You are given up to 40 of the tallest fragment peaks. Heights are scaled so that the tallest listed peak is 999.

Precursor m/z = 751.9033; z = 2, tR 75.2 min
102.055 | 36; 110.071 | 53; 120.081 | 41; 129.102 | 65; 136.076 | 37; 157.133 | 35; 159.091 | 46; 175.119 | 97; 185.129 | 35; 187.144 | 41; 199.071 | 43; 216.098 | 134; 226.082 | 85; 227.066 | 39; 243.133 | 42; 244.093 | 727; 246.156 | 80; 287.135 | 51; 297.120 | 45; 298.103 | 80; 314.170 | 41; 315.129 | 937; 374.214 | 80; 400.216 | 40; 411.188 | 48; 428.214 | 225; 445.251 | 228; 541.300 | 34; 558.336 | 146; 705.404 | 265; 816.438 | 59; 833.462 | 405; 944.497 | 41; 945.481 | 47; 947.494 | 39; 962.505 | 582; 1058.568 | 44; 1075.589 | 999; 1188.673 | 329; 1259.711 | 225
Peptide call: NEAILEQFIAQAR
Estimated confidence: 99%
Other candidates: none
Modifications: none | Cleavages seen: 11 of 12 | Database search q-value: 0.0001 | Protein: Hemolysin, putative (VC_0578, Q9KUE3) | Location: 85-97 | Protein's organism: Vibrio cholerae | Observed mass: 1501.792 Da
What each peak is:
ion	m/z
y9	1075.589
b3	315.129
b2	244.093
y8	962.505
y7	833.462
y10	1188.673
y6	705.404
y4	445.251
b4	428.214
y11	1259.711
y5	558.336
a2	216.098
y1	175.119
b2-H2O	226.082
y3	374.214
y2	246.156
b3-NH3	298.103
y7-NH3	816.438
a3	287.135
b4-NH3	411.188
b3-H2O	297.120
int LE	243.133
int EAI	314.170
immonium F	120.081
y8-H2O	944.497
a4	400.216
b2-NH3	227.066
immonium E	102.055
int AI-CO	157.133
int AI	185.129
b5	541.300

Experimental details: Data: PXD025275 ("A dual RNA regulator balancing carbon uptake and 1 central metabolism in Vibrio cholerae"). The sample was obtained from Vibrio cholerae O1 biovar El Tor str. N16961. Sample conditions: material: cell lysate immunoprecipitate; genotype: wild type with empty vector control; treatment: anti-FLAG pull-down; medium: LB; time: mid-log phase. Digestion was done with trypsin. Precursors were fragmented using HCD; instrument: Q Exactive Plus.